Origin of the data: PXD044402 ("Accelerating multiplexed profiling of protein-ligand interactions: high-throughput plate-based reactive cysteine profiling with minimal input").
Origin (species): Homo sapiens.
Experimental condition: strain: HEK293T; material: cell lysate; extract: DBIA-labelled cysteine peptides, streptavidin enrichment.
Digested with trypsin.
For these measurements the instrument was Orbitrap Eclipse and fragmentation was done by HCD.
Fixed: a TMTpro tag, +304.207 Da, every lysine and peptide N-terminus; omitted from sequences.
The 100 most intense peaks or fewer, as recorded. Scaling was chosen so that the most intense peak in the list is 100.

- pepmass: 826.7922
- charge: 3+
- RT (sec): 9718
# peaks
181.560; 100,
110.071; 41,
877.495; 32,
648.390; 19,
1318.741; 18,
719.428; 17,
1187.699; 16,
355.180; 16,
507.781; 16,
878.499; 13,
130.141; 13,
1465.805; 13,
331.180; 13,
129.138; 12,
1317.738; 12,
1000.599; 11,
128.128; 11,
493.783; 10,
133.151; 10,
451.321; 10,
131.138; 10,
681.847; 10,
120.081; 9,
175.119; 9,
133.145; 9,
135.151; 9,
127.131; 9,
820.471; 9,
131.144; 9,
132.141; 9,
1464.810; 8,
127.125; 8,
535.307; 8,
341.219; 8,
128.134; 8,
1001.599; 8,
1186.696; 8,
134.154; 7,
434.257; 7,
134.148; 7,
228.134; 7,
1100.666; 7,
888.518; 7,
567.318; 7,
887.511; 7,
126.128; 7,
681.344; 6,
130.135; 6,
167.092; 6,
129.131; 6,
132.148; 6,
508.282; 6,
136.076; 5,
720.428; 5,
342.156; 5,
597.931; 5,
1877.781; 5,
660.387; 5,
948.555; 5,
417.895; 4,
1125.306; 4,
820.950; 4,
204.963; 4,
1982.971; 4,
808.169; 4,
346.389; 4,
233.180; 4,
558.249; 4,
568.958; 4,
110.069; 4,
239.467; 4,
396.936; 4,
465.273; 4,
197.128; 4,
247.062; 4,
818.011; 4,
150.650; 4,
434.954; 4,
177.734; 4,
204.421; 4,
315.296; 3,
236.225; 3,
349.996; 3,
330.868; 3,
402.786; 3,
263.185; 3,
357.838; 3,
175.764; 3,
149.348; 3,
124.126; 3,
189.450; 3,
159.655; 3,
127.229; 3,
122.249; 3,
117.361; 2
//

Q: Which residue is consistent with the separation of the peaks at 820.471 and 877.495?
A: Measured gap 57.024 versus residue mass 57.021: a match to glycine (G).

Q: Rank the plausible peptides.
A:
1. ETLATGHFMSVINILMQLR: almost certain, 99%

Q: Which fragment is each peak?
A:
ion	m/z
immonium H	110.071
immonium F	120.081
reporter	126.128
reporter	127.125
reporter	127.131
reporter	128.128
reporter	128.134
reporter	129.131
reporter	129.138
reporter	130.135
reporter	130.141
reporter	131.138
reporter	131.144
reporter	132.141
reporter	132.148
reporter	133.145
reporter	133.151
reporter	134.148
reporter	134.154
reporter	135.151
y1	175.119
internal INI	341.219
internal GHF	342.156
b1	434.257
b7(2+)	507.781
b7(2+) M+1	508.282
b2	535.307
b3	648.390
y5	660.387
b10-H2O(2+)	681.344
b10-H2O(2+) M+1	681.847
b4	719.428
b4 M+1	720.428
b5	820.471
y14-H2O(2+)	820.950
b6	877.495
b6 M+1	878.499
y7	887.511
y7 M+1	888.518
y8	1000.599
y8 M+1	1001.599
y10	1186.696
y11	1317.738
y11 M+1	1318.741
y12	1464.810
y12 M+1	1465.805

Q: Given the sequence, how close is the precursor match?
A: Error in ppm: +3.6 (calculated m/z 826.7892).